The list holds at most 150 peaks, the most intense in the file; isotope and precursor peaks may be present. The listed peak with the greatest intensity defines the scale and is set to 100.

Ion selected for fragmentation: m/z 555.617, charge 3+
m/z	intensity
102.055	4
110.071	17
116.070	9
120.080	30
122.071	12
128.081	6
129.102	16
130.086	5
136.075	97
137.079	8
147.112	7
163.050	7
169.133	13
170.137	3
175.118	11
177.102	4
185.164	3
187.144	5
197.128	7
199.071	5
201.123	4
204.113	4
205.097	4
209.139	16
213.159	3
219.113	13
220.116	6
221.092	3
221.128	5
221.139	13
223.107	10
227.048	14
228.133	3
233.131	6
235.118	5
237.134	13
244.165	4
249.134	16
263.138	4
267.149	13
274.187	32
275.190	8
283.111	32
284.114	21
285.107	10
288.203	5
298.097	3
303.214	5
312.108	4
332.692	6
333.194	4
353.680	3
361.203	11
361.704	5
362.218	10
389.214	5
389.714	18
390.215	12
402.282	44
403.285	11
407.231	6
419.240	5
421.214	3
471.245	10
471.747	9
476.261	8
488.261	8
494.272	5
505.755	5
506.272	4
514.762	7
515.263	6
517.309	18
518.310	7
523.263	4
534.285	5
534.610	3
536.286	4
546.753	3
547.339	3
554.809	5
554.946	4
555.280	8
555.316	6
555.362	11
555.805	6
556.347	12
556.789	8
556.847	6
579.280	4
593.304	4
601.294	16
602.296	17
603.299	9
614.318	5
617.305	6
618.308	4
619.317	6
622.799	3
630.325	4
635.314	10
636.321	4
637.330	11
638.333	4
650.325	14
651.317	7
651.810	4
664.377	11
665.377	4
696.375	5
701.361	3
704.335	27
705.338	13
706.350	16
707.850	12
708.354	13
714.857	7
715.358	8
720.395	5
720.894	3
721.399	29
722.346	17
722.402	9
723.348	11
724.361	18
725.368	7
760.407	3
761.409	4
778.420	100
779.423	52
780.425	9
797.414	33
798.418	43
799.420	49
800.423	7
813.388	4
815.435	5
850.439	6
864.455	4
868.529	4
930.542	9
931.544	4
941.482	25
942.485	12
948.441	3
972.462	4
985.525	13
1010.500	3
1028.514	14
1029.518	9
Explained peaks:
- imm. H, 110.071
- imm. F, 120.080
- y1-H2O, 129.102
- y1-NH3, 130.086
- imm. Y, 136.075
- imm. Y M+1, 137.079
- y1, 147.112
- int. GF-CO, 177.102
- int. VL-CO, 185.164
- int. GF, 205.097
- a2, 209.139
- int. VL, 213.159
- int. YG, 221.092
- b2, 237.134
- y2, 303.214
- y5 2+, 332.692
- y5 2+ M+1, 333.194
- b7-H2O 2+, 353.680
- y6 2+, 361.203
- y6 2+ M+1, 361.704
- y7 2+, 389.714
- y7 2+ M+1, 390.215
- y3, 402.282
- y3 M+1, 403.285
- y8 2+, 471.245
- y8 2+ M+1, 471.747
- b5-H2O, 476.261
- b5, 494.272
- y9-H2O 2+, 505.755
- y9 2+, 514.762
- y9 2+ M+1, 515.263
- y4, 517.309
- y4 M+1, 518.310
- b6-H2O, 619.317
- b6, 637.330
- b6 M+1, 638.333
- y5, 664.377
- y5 M+1, 665.377
- b7-H2O, 706.350
- y13 2+, 714.857
- y13 2+ M+1, 715.358
- y6, 721.399
- y6 M+1, 722.402
- b7, 724.361
- b7 M+1, 725.368
- y7-H2O, 760.407
- y7, 778.420
- y7 M+1, 779.423
- y7 M+2, 780.425
- y8, 941.482
- y8 M+1, 942.485
- y9-H2O, 1010.500
- y9, 1028.514
- y9 M+1, 1029.518
Rank 1: HVLGSE[Methyl]SYGGFDVRK 0.90
Modifications: methylation on E6 | Monoisotopic mass: 1663.8318 Da | Cleavages seen: 11 of 14 | Measured neutral mass: 1663.829 Da

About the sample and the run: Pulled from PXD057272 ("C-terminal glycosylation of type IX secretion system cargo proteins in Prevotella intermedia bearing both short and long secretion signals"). The origin of the sample is Prevotella intermedia ATCC 25611 = DSM 20706. Sample conditions: strain: ATCC 25611; medium: brain-heart infusion and tryptic soy broth with hemin, vitamin K and cysteine; time: 24 h growth. For digestion, trypsin was used. MS used: Orbitrap Fusion Lumos.